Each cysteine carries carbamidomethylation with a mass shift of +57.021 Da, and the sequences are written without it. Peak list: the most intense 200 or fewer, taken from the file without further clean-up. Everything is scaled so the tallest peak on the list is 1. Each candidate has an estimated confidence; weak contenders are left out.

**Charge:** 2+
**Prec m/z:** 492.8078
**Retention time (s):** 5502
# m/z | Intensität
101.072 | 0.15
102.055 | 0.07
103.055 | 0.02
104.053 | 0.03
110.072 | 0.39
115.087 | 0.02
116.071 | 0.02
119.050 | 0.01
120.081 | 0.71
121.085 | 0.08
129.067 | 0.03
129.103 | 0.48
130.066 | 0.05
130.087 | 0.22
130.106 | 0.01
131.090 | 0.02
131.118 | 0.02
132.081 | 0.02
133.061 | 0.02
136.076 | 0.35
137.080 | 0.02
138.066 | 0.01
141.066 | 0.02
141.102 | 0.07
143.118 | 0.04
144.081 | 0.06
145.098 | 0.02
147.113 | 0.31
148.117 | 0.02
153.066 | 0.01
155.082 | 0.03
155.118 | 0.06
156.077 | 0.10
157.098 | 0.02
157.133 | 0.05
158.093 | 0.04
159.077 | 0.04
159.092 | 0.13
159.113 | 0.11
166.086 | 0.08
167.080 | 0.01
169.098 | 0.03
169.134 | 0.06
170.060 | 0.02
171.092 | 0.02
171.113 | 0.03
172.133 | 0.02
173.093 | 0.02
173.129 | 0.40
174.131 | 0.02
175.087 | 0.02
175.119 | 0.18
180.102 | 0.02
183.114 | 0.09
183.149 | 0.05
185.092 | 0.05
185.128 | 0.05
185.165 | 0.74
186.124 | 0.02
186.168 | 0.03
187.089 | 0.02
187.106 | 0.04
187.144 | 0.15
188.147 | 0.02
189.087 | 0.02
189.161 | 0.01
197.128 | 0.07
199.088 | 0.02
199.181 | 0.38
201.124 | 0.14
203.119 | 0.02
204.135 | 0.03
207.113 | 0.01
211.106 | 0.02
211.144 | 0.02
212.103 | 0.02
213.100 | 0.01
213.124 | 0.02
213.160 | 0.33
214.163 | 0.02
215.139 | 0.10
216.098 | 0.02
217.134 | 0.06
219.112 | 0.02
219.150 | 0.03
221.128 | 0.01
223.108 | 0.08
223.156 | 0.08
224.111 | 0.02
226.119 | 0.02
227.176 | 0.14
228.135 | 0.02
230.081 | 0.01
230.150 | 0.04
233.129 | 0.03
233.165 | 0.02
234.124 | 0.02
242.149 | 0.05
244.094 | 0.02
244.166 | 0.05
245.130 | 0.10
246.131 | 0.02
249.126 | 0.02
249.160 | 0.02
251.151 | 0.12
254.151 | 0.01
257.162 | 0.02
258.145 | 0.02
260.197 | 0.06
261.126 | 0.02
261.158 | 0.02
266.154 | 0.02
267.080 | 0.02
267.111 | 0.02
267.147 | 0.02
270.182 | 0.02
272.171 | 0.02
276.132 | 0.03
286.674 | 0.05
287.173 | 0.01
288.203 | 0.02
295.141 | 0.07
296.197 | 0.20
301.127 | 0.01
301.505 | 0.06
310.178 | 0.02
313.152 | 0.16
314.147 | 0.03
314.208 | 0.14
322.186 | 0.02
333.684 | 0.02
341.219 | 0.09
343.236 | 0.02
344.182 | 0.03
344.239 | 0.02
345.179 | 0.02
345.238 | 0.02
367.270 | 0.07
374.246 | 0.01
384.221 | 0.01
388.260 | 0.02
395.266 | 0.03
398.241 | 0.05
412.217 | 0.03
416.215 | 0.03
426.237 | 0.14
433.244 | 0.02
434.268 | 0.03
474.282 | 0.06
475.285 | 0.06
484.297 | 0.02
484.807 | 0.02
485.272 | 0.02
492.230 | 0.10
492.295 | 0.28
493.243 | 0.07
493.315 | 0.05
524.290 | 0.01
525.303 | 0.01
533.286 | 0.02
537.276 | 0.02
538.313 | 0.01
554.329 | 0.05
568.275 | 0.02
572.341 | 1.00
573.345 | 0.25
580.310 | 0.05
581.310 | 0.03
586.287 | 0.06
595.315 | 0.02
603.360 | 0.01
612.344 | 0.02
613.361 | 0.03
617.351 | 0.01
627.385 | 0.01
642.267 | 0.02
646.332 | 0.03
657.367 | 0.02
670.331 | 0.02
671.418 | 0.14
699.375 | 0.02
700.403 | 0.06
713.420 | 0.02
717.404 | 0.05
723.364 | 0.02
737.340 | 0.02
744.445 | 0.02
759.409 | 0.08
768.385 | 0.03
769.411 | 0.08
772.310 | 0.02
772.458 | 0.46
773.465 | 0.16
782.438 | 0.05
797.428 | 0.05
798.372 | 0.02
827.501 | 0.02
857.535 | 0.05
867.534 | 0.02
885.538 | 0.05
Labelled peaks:
y1 +K	147.11
y2 +L	260.20
y3 +Q	388.26
y4 +S	475.29
y5 +P	572.34
y5++	286.67
y7 +TV	772.46
y8 +L	885.54
b2 +VL	213.16
b3 +T	314.21
y1-H2O	129.10
y1-NH3	130.09
y5-H2O	554.33
y8-H2O	867.53
y8-H2O++	434.27
b3-H2O	296.20
b4-H2O	395.27
a2	185.17
parent-NH3++	484.30
int PSQ-H2O	295.14
int PSQ	313.15
int VPSQ	412.22
int PSQL	426.24
immonium Q	101.07
y1-H2O iso1	130.11
y1-NH3 iso1	131.09
y1 iso1	148.12
a2 iso1	186.17
b2 iso1	214.16
y5++ iso1	287.17
y5 iso1	573.35
y7 iso1	773.47
Best match: VLTVPSQLK, 99%
Mods: none | Chemical formula: C45H81N11O13 | Theoretical neutral mass: 983.6015 Da | Precursor error: -0.5 ppm | Intensity explained: 39% | Cleavages seen: 8 of 8 | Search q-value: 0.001 | From protein: YEATS domain-containing protein 2 (YEATS2, A0A8V0ZZB1) | Protein positions: 1017-1025 | Organism: Gallus gallus | Measured neutral mass: 983.601 Da | Peptide ends: one end was not made by the enzyme | Residues the ladder does not order: none

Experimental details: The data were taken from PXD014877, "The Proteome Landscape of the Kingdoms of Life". Conditions of this sample: organism: Gallus gallus; fraction: high-pH fraction 7. The protease here was trypsin. Setup: Q Exactive, HCD.